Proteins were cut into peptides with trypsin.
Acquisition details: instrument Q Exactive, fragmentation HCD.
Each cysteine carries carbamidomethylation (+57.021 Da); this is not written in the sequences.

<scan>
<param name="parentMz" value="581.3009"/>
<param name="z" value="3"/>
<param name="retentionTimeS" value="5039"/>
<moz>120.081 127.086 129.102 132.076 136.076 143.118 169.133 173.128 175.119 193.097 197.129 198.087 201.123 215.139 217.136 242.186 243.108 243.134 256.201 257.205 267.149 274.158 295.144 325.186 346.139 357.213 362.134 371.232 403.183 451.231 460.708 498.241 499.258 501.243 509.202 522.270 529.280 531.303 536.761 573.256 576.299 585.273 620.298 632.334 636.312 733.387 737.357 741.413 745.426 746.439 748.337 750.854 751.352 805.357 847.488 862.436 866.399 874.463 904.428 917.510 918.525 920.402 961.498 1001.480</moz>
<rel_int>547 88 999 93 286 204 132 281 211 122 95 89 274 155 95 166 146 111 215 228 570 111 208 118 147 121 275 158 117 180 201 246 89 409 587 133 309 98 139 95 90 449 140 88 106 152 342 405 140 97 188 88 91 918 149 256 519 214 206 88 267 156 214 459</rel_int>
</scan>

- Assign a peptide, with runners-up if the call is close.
  1) LKELADAPVGYSGHER, probability 99%

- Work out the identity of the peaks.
  805.357: y7+
1001.480: y9+
585.273: y5+
501.243: y9++
741.413: b7+
136.076: Y immonium
498.241: y4+
175.119: y1+
904.428: y8+
748.337: y6+
242.186: b2+
371.232: b3+
536.761: y10++
325.186: int(APVG)
403.183: y7++
751.352: y14++ isotope
750.854: y14++

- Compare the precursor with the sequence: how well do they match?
  Using the theoretical m/z of 581.3004, one obtains an error of +0.8 ppm.

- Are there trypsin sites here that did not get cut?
  Count: 1. Location: after K2.

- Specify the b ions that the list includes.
  b2, b3 and b7.